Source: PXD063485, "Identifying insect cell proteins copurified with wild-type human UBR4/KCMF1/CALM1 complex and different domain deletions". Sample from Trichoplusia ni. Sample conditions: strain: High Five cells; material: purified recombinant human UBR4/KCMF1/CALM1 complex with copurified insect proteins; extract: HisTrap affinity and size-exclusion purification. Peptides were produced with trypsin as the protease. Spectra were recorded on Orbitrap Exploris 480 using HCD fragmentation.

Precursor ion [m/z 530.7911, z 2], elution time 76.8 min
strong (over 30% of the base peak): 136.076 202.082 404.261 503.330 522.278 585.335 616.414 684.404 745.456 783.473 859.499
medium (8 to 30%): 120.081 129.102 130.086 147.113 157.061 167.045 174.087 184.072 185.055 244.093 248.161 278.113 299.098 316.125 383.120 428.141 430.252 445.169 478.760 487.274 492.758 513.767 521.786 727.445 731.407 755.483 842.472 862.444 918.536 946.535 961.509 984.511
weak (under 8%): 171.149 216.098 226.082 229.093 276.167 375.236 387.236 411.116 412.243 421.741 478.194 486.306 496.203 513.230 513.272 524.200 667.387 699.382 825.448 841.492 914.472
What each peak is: y1+ +K at 147.113, y2+ +T at 248.161, y3+ +R at 404.261, y4+ +V at 503.330, y5+ +L at 616.414, y6+ +E at 745.456, y7+ +N at 859.499, y7++ at 430.252, y8++ +N at 487.274, b2+ +SN at 202.082, b3+ +N at 316.125, b4+ +E at 445.169, b8+ at 914.472, y1-H2O+ at 129.102, y1-NH3+ at 130.086, y3-NH3+ at 387.236, y4-NH3+ at 486.306, y6-H2O+ at 727.445, y7-H2O+ at 841.492, y7-NH3+ at 842.472, y7-NH3++ at 421.741, y8-NH3++ at 478.760, b2-H2O+ at 184.072, b2-NH3+ at 185.055, b3-NH3+ at 299.098, b4-NH3+ at 428.141, a2+ at 174.087, parent-H2O++ at 521.786, parent-NH3++ at 522.278, int(NE-CO) at 216.098, int(NE-H2O) at 226.082, int(NN) at 229.093, int(NE) at 244.093
Match: SNNELVRTK (prob. 0.99)
Mods: none | Error: +0.4 ppm | Bond coverage: 8 of 8 | Precursor neutral mass: 1059.568 Da | Peptide ends: one end was not made by the enzyme